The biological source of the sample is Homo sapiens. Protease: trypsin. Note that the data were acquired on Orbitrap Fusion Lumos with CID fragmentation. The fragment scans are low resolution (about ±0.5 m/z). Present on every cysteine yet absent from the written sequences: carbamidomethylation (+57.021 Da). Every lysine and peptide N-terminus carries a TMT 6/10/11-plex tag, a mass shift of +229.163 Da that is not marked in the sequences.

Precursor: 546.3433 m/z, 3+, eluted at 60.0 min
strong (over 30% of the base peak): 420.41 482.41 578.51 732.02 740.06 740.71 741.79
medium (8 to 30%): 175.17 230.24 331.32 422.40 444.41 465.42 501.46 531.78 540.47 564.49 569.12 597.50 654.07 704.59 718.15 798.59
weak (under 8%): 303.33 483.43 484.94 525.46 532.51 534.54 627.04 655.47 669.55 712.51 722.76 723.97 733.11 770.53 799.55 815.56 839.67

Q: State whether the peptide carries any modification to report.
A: Negative.

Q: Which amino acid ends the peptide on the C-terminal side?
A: Arginine, written R.

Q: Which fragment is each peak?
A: {"y1 +R": 175.17, "y4 +PPL": 482.41, "y5 +K": 839.67, "y5²⁺": 420.41, "y6²⁺ +E": 484.94, "y8²⁺ +PA": 569.12, "y9²⁺ +G": 597.50, "y10²⁺ +L": 654.07, "b1 +T": 331.32, "b2 +L": 444.41, "b3 +G": 501.46, "b5 +PA": 669.55, "b6 +E": 798.59, "b7²⁺ +K": 578.51, "b8²⁺ +P": 627.04, "b10²⁺ +PL": 732.02, "y4-NH3": 465.42, "a1": 303.33, "p-H2O³⁺": 540.47, "b6 13C": 799.55}

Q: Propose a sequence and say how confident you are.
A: {"TLGPAEKPPLR": "99%"}

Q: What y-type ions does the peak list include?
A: y1, y4, y5, y6, y8, y9 and y10.

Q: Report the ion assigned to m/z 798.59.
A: The signal at m/z 798.59 corresponds to b6, namely the first 6 residues (TLGPAE), charge 1+.